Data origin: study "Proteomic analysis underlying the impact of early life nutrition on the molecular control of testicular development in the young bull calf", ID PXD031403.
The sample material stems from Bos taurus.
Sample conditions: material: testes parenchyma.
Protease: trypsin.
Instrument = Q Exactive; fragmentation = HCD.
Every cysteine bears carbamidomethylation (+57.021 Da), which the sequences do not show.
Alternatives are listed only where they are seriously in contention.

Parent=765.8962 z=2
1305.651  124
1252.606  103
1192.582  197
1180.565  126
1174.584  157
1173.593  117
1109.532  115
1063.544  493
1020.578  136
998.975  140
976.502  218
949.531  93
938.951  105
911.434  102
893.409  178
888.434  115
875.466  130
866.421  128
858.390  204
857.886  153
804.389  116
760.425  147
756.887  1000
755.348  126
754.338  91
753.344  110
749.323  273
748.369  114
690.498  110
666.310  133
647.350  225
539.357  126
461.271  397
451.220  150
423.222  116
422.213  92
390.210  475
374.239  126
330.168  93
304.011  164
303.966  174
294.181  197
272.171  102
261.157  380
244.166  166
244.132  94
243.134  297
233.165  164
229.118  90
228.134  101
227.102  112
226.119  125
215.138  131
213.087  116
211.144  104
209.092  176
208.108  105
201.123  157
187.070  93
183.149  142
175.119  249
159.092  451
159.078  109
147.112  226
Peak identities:
147.112: y1+
159.092: imm W
183.149: int(PL-CO)
201.123: int(SL)
208.108: b2-H2O+
209.092: b2-NH3+
211.144: int(PL)
215.138: int(LE-CO)
226.119: b2+
228.134: int(LN)
229.118: int(DL)
243.134: int(LE)
244.132: y2-NH3+
261.157: y2+
330.168: int(LES)
374.239: y3+
451.220: b4-NH3+
461.271: y4+
647.350: y5+
753.344: b7-H2O+
754.338: b7-NH3+
756.887: precursor-H2O++
760.425: y6+
866.421: b8-H2O+
875.466: y7+
976.502: y8+
1063.544: y9+
1174.584: y10-H2O+
1192.582: y10+
1252.606: b11-H2O+
1305.651: y11+
Proposed peptides:
1) QPLESTDLWSLNK (very high, 99%)
PTMs: none | Chemical formula: C68H107N17O23 | Monoisotopic mass: 1529.7726 Da | Explained intensity: 57% | Bonds covered: 11 of 12 | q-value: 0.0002 | Neutral mass: 1529.778 Da | Residues whose order the peaks leave open: Q1-P2